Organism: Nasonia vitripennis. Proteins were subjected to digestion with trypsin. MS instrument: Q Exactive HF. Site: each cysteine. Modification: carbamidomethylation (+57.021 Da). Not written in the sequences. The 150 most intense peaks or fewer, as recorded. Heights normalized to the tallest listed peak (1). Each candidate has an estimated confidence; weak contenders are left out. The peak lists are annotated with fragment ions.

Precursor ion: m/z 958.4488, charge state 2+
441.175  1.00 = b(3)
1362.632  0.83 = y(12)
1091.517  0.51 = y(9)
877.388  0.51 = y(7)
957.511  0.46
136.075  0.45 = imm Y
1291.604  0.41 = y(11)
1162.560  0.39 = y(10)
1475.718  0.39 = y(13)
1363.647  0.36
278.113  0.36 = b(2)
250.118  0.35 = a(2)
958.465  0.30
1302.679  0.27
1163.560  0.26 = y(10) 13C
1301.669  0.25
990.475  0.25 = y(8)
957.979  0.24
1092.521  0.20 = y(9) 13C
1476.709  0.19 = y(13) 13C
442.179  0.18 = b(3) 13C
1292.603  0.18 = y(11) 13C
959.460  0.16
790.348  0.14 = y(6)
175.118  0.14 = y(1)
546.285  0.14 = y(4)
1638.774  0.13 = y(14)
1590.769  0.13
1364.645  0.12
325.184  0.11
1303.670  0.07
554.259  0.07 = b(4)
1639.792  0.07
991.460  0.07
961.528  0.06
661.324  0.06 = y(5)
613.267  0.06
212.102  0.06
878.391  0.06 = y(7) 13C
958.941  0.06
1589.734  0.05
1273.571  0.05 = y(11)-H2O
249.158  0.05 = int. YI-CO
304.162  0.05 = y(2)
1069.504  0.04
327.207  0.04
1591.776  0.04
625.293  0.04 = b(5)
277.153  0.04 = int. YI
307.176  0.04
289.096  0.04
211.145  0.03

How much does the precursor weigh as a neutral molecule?
Subtract 1.00728 from the m/z and multiply the result by 2: 1914.883 Da.

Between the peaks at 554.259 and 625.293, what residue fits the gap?
The residue mass of alanine (A) is 71.037, which matches the gap of 71.034.

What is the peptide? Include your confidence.
NYYIAEATLSEDEIER
ID confidence: 0.99
Lower-ranked matches: none close

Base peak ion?
The ion at m/z 441.175 is b(3), corresponding to the first 3 residues (NYY), charge 1+.

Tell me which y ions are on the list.
y1, y2, y4, y5, y6, y7, y8, y9, y10, y11, y12, y13 and y14.

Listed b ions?
b2, b3, b4 and b5.